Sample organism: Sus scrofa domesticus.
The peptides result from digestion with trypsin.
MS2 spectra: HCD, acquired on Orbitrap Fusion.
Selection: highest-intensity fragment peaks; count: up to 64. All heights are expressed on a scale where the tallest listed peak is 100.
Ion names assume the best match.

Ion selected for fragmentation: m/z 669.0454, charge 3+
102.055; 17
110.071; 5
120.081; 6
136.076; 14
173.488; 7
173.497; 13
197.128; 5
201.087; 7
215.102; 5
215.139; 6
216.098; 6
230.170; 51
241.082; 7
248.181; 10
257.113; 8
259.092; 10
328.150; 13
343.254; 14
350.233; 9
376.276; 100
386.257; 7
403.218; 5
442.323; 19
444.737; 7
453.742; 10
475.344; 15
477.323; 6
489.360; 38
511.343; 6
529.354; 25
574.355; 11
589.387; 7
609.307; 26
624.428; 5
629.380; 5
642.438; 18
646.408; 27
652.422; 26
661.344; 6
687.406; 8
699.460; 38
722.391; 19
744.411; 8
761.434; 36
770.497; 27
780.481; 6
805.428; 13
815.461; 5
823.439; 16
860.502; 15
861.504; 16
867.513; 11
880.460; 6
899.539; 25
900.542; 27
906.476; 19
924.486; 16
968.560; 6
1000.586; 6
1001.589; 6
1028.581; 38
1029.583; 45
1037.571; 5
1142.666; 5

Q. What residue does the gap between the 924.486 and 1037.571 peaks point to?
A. Taking the difference yields 113.085, in agreement with leucine or isoleucine (L/I), residue mass 113.084.

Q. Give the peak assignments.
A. y1 376.276; y2 489.360; y3 652.422; y4 780.481; y5 867.513; y6 968.560; b3 609.307; b4 722.391; b5 823.439; b6 924.486; b7 1037.571; b5-H2O 805.428; b6-H2O 906.476; internal-TLTS 403.218; imm. E 102.055; imm. Y 136.076; cleaved tag 230.170

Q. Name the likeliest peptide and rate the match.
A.
- (+229.16)-YSELTTLTSQYIK(+229.16) (99%)

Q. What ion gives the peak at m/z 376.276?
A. m/z 376.276 corresponds to y1, i.e. the last residue (K), charge 1+.